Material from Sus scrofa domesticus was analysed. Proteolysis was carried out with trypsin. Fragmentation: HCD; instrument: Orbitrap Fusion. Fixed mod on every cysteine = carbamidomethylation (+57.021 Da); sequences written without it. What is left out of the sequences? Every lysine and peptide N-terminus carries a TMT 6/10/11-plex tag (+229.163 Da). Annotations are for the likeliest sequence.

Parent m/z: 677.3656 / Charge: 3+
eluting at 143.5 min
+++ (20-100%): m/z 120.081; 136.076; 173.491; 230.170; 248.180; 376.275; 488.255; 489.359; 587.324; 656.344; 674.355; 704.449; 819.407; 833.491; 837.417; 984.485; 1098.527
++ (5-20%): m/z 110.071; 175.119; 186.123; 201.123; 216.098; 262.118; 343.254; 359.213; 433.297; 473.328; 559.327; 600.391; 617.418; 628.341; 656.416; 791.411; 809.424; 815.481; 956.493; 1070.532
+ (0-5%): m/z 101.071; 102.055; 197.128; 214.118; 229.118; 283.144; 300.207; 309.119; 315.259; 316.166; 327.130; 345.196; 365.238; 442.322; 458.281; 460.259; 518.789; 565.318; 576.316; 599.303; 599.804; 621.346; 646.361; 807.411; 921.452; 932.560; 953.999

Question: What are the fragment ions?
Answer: [(376.275, "y1 +K"), (489.359, "y2 +L"), (617.418, "y3 +Q"), (704.449, "y4 +S"), (833.491, "y5 +E"), (932.560, "y6 +V"), (359.213, "b1 +E"), (488.255, "b2 +E"), (587.324, "b3 +V"), (674.355, "b4 +S"), (837.417, "b5 +Y"), (984.485, "b6 +F"), (1098.527, "b7 +N"), (600.391, "y3-17"), (815.481, "y5-18"), (656.344, "b4-18"), (819.407, "b5-18"), (460.259, "a2"), (559.327, "a3"), (646.361, "a4"), (809.424, "a5"), (956.493, "a6"), (1070.532, "a7"), (186.123, "int(NV-28)"), (201.123, "int(EV-28)"), (214.118, "int(NV)"), (216.098, "int(SQ)"), (229.118, "int(EV)"), (262.118, "int(FN)"), (101.071, "immonium Q"), (102.055, "immonium E"), (120.081, "immonium F"), (136.076, "immonium Y"), (230.170, "tag ion")]

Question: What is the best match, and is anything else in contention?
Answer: {"EEVSYFNVESQLK": 0.99}

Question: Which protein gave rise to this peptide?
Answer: Titin (A0A8D0P1X1), residues 4280 to 4292; the same sequence is also encoded elsewhere (other genes: 17).

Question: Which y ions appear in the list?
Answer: y1, y2, y3, y4, y5 and y6.

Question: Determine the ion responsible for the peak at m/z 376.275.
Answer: The ion y1 gives the peak at m/z 376.275; it corresponds to the last residue (K), charge 1+.

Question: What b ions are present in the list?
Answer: b1, b2, b3, b4, b5, b6 and b7.